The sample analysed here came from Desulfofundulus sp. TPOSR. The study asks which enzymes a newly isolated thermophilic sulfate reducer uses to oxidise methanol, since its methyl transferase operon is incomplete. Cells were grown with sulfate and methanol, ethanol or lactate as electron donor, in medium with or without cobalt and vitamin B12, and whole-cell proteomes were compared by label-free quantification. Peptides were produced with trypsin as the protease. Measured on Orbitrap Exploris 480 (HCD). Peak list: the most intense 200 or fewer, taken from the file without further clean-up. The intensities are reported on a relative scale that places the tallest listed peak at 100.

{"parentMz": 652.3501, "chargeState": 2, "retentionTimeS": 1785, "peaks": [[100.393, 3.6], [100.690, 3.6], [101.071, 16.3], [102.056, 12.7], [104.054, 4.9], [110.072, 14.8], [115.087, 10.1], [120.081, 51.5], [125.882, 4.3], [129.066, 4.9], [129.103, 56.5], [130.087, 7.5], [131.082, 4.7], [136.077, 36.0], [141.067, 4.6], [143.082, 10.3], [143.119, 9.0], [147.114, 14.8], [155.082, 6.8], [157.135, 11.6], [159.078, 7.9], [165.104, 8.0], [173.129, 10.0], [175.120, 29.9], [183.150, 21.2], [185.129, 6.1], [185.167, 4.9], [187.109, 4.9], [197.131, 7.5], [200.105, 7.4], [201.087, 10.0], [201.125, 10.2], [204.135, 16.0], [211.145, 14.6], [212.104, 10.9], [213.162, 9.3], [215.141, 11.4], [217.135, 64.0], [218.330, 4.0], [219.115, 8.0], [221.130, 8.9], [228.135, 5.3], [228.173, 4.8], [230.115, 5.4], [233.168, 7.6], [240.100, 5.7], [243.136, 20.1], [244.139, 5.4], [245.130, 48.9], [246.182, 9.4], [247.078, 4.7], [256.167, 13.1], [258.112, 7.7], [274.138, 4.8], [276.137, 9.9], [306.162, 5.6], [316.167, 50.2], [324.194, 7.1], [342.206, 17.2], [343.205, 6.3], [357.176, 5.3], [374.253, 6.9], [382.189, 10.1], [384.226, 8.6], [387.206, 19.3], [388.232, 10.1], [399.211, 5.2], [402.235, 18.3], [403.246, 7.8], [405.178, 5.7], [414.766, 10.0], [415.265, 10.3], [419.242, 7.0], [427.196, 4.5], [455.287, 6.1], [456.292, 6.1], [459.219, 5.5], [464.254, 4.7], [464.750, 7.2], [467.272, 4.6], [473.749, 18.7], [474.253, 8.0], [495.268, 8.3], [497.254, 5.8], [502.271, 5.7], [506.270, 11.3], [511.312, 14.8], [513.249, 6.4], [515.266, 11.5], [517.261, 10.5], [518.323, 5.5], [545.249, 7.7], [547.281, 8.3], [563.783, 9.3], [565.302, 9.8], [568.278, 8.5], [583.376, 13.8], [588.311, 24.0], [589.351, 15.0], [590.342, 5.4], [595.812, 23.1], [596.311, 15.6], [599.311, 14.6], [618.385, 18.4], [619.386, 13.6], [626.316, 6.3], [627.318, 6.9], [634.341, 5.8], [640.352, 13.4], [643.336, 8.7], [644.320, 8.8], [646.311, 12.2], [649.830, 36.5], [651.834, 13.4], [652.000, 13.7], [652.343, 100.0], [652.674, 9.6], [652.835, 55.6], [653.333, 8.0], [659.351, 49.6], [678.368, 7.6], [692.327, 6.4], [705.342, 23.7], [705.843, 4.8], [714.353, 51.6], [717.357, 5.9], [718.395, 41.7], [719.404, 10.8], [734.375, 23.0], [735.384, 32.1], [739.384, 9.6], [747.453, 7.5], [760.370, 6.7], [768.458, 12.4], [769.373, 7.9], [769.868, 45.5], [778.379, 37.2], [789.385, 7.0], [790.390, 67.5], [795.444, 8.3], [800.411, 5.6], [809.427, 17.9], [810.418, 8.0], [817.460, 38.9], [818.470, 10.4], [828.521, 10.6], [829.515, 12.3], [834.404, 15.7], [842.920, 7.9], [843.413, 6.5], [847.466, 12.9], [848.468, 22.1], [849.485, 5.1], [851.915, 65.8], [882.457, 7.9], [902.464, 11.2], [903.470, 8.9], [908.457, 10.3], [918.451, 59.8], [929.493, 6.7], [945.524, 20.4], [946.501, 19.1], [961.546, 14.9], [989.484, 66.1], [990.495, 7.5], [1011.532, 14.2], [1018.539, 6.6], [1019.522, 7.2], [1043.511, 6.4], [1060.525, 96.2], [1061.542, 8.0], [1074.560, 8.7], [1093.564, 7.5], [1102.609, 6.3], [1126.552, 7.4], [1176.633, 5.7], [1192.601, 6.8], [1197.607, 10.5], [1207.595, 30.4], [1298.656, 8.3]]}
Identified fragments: imm(M) = 104.054, imm(H) = 110.072, imm(F) = 120.081, y1-H2O = 129.103, y1-NH3 = 130.087, imm(Y) = 136.077, y1 = 147.114, a2 = 183.150, y2-NH3 = 187.109, y2 = 204.135, b2 = 211.145, y4-H2O = 384.226, y4 = 402.235, y8-H2O(2+) = 464.750, y8(2+) = 473.749, y8(2+) iso1 = 474.253, b4 = 495.268, y9(2+) = 547.281, y5 = 565.302, y10(2+) = 595.812, y10(2+) iso1 = 596.311, b5 = 626.316, p-H2O(2+) = 643.336, y7 = 809.427, b7 = 902.464, b7 iso1 = 903.470, y8 = 946.501, y9 = 1093.564
Top hit: LPFHMLYPTGK [0.99]
Modified residues: none; Formula: C63H94N14O14S; Calculated monoisotopic mass: 1302.6795 Da; Explained intensity: 16%; Cleavages seen: 9 of 10; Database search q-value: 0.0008; Residues the ladder does not order: P8-T9
Apparently also in the isolation window: ASAEQVEAVIMR, 2+, precursor 652.34. Ions: b2 = 159.078, y1 = 175.120, b3 = 230.115, y2 = 306.162, y5 = 589.351, y6 = 718.395, y7 = 817.460, y8 = 945.524, y9 = 1074.560